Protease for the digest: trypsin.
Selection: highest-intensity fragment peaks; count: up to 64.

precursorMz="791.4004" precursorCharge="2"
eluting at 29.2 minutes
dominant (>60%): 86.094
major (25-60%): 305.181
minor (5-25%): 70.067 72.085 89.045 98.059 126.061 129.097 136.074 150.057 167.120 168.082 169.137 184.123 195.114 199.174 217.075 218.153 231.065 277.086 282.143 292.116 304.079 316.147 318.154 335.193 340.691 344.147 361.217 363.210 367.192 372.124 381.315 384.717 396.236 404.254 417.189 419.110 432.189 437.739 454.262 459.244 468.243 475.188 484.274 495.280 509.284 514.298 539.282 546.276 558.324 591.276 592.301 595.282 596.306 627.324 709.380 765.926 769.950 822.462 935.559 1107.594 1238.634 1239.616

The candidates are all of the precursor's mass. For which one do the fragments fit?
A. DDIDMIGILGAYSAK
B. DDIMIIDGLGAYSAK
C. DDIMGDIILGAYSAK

Result: C, DDIMGDIILGAYSAK.

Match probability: 0.90
Fragment annotation:
86.094: imm(L/I)
305.181: y3
596.306: y6
539.282: y5
344.147: b3
822.462: y8
1238.634: y12
1107.594: y11
709.380: y7
231.065: b2
218.153: y2
136.074: imm(Y)
316.147: a3
935.559: y9
468.243: y4
475.188: b4